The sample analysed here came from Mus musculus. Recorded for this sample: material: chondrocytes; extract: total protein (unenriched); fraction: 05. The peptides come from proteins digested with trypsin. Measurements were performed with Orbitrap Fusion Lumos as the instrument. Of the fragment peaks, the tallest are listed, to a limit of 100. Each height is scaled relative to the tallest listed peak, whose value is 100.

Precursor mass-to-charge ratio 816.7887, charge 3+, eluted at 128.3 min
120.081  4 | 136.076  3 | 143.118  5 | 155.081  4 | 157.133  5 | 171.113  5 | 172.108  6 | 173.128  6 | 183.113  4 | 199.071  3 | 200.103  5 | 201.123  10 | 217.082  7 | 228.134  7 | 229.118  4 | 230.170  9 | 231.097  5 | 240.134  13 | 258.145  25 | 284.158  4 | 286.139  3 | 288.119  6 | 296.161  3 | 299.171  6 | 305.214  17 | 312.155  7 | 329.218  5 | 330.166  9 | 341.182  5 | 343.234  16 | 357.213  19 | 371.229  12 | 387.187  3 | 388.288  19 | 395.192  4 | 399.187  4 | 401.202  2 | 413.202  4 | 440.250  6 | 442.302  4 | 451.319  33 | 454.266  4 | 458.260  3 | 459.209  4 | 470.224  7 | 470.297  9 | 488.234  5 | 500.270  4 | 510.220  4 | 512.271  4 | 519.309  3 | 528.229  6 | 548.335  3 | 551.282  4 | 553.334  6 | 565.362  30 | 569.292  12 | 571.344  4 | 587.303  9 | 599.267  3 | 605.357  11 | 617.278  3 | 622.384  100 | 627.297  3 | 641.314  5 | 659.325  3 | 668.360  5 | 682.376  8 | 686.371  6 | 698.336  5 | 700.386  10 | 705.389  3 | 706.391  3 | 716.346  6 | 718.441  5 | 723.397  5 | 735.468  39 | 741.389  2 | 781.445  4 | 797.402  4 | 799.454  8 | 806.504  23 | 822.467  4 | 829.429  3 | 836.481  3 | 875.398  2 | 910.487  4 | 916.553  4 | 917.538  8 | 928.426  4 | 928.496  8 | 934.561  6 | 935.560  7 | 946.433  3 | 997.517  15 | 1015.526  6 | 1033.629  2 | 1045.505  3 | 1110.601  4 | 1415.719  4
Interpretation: ISGLVTEVESLTDAVQALGNK(tmtpro) (confident)
Modified residues: a TMTpro tag on K21 | Formula: C100[13C]7H183N25[15N]2O37 | Explained intensity: 71% | Measured neutral mass: 2447.344 Da | Residues the ladder does not order: I1-S2, L11-A14
Labelled peaks:
m/z 143.118: int GL-CO
m/z 171.113: int GL
m/z 172.108: int QA-CO
m/z 173.128: a(2)
m/z 183.113: b(2)-H2O
m/z 199.071: int ES-H2O
m/z 200.103: int QA
m/z 201.123: b(2)
m/z 217.082: int ES
m/z 228.134: int VQ
m/z 229.118: int EV
m/z 231.097: int TE
m/z 240.134: b(3)-H2O
m/z 258.145: b(3)
m/z 286.139: int DAV
m/z 288.119: int TDA
m/z 299.171: int AVQ
m/z 305.214: tag ion
m/z 312.155: int VTE-H2O
m/z 330.166: int VTE
m/z 343.234: a(4)
m/z 357.213: int SGLV
m/z 371.229: b(4)
m/z 387.187: int TDAV
m/z 401.202: int LTDA
m/z 442.302: a(5)
m/z 451.319: y(1)
m/z 459.209: int TEVE
m/z 470.297: b(5)
m/z 548.335: y(2)-NH3
m/z 553.334: b(6)-H2O
m/z 565.362: y(2)
m/z 571.344: b(6)
m/z 605.357: y(3)-NH3
m/z 622.384: y(3)
m/z 682.376: b(7)-H2O
m/z 700.386: b(7)
m/z 718.441: y(4)-NH3
m/z 735.468: y(4)
m/z 781.445: b(8)-H2O
m/z 799.454: b(8)
m/z 806.504: y(5)
m/z 910.487: b(9)-H2O
m/z 917.538: y(6)-NH3
m/z 928.496: b(9)
m/z 934.561: y(6)
m/z 997.517: b(10)-H2O
m/z 1015.526: b(10)
m/z 1033.629: y(7)
m/z 1110.601: b(11)-H2O
m/z 1415.719: b(14)